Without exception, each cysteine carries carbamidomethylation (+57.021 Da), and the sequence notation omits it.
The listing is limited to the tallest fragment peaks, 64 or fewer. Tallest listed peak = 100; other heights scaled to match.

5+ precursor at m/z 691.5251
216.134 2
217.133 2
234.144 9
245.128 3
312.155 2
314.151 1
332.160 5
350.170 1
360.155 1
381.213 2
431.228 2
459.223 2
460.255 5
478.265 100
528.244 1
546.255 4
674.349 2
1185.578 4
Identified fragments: y10 1185.578
Candidate: NPHQALLHTANRPEDECVGEGLACHQLCAR
Confidence: 60%
Runners-up: none close

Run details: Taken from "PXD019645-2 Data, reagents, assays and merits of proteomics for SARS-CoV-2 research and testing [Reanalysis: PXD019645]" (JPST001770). Cleavage enzyme: trypsin. Mass spectrometer used: Orbitrap Fusion Lumos.